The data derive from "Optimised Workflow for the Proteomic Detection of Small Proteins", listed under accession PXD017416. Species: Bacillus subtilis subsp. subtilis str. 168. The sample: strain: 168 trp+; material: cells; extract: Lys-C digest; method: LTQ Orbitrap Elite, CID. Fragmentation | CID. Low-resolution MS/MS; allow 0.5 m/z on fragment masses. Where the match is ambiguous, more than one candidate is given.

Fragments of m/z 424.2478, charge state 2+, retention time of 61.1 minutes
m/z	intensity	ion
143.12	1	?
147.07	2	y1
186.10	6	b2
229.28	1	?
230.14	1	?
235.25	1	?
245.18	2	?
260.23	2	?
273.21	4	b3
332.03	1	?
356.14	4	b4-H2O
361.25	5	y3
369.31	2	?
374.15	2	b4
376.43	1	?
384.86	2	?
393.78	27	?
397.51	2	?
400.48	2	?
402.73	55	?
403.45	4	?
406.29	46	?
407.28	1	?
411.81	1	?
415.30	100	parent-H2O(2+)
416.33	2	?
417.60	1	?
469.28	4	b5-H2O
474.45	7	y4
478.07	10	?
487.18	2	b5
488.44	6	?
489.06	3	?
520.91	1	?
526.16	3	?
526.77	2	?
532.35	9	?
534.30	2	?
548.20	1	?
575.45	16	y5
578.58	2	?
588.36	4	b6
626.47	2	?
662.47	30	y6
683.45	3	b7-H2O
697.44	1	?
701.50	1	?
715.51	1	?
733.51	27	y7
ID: (+43.01)-AASTLTIK
Confidence: high
PTMs: carbamylation on the N-terminus
Molecular formula: C36H66N10O13
Monoisotopic mass: 846.4811 Da
Error: -0.0 ppm
Bond coverage: 7 of 7
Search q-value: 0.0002
Protein match: Vegetative protein 296 (sufC, P80866)
Residues: 2-9